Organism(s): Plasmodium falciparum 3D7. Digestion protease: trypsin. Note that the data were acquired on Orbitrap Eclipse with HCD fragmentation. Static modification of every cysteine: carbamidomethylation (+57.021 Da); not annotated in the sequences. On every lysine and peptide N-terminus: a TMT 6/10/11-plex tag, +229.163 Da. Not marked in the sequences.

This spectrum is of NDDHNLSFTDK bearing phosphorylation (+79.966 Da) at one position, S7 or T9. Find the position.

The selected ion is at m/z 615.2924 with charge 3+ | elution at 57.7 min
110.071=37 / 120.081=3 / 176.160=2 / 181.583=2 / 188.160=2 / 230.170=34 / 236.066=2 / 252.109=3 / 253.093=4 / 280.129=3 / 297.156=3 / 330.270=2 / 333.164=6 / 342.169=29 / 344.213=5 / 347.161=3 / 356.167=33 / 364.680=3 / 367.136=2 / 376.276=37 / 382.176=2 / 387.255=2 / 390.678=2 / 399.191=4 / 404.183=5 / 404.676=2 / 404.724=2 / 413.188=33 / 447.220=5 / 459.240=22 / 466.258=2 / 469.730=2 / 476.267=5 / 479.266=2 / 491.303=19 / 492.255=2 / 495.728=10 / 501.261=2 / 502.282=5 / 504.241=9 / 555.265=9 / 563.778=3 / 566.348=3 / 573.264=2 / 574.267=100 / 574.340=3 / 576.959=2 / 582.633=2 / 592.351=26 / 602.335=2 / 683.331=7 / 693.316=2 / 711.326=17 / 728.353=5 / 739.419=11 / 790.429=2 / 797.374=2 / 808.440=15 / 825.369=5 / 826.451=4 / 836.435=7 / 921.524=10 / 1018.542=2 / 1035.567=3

What is seen for y3 at 592.351 and y4 at 739.419 fits S7 and does not fit T9. S7 is the modified position, so the peptide reads NDDHNLS[Phospho]FTDK.

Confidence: confident, 99%
Assigned peaks: Imm-H at 110.071, Imm-F at 120.081, intact tag at 230.170, int. HN at 252.109, int. DH at 253.093, b1 at 344.213, b4-H2O 2+ at 347.161, b4 2+ at 356.167, int. DHN at 367.136, y1 at 376.276, b5-H2O 2+ at 404.183, b5-NH3 2+ at 404.676, y5-H3PO4 2+ at 404.724, b5 2+ at 413.188, b2 at 459.240, b6 2+ at 469.730, y2 at 491.303, b7-H3PO4 2+ at 504.241, b3 at 574.267, y3-H2O at 574.340, p-H3PO4 3+ at 582.633, y3 at 592.351, a4 at 683.331, y9 2+ at 693.316, b4 at 711.326, y4 at 739.419, a5 at 797.374, y5-H3PO4 at 808.440, b5 at 825.369, y6-H3PO4 at 921.524, y7-H3PO4 at 1035.567